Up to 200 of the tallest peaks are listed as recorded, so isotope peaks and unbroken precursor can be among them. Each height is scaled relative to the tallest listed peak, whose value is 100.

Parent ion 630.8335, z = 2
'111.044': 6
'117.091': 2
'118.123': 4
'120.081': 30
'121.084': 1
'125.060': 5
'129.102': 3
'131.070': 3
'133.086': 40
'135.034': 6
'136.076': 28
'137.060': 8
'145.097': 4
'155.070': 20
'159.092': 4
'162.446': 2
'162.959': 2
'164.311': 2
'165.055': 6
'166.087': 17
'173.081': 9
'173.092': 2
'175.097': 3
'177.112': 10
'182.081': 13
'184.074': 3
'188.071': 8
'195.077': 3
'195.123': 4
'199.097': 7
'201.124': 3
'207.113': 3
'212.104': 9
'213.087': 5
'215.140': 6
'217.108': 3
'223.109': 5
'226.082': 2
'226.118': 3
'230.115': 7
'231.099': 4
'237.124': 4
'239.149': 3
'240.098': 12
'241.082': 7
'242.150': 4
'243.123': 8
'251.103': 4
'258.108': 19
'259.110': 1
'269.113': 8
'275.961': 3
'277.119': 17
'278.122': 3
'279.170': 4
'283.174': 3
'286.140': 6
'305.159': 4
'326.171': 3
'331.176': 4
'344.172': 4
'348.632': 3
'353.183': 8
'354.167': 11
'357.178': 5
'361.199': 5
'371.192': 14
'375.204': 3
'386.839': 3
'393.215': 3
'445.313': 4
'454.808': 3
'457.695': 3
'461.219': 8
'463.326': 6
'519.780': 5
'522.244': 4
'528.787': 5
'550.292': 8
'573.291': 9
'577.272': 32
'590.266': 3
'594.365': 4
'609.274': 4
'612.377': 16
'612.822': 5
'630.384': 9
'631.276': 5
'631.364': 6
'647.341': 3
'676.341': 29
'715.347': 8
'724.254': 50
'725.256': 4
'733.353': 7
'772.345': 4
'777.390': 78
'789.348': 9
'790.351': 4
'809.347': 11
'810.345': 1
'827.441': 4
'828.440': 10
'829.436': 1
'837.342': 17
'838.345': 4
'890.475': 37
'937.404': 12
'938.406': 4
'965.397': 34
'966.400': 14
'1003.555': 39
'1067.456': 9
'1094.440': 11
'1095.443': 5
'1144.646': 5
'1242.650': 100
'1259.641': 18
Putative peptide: QELLTVSERW
How sure: 99%
Modifications: none | Elemental formula: C56H89N15O18 | Theoretical neutral mass: 1259.6510 Da | Precursor error: +1.1 ppm | Share of listed intensity explained: 28% | Cleavages seen: 7 of 9 | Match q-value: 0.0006 | Order not fixed by the main ion series: Q1-E2, S7-E8
Ions assigned:
777.39  y6
1003.56  y8
890.48  y7
577.27  y4
676.34  y5
258.11  b2
371.19  b3
240.10  b2-H2O
354.17  b3-NH3
353.18  b3-H2O
230.12  a2
241.08  b2-NH3
519.78  b9-H2O(2+)
361.20  y2
528.79  b9(2+)
344.17  y2-NH3
159.09  imm W
259.11  b2 iso1

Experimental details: Source species: Homo sapiens. Sample details: material: primary tumor tissue (sigmoid colon); clinical group: colon adenocarcinoma; extract: HLA class I peptides (W6/32 immunoprecipitation). Undigested sample; no protease applied. The instrument in this experiment was Orbitrap Ascend.